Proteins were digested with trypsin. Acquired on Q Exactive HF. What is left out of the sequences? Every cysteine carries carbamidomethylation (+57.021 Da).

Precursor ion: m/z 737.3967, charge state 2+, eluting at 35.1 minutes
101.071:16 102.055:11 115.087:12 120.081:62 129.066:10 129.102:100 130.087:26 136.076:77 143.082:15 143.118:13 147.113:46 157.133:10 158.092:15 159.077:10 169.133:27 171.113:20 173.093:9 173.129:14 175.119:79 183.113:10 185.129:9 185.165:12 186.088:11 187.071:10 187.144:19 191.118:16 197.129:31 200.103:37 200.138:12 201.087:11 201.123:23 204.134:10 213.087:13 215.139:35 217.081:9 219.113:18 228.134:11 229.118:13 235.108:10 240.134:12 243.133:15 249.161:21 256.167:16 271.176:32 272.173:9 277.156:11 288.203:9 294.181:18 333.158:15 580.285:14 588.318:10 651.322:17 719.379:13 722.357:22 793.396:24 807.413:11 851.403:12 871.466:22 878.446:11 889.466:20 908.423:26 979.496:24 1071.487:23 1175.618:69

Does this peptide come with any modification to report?
Modifications to report: none.

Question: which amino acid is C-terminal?
Arginine (R)

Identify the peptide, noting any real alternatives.
* AAGVPVTAFQGNVSR: 99%

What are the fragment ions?
y1 (175.119), y7 (807.413), y8 (878.446), y9 (979.496), y11 (1175.618), y11^2 (588.318), b2 (143.082), b3 (200.103), y1-17 (158.092), a2 (115.087), int. AGV (228.134), int. FQG (333.158), Imm-Q (101.071), Imm-F (120.081)

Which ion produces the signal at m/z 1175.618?
m/z 1175.618 is due to y11, that is, the last 11 residues (PVTAFQGNVSR), charge 1+.

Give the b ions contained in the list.
b2 and b3.

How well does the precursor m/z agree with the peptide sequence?
Taking 737.3941 as the calculated m/z, the error equals +3.6 ppm.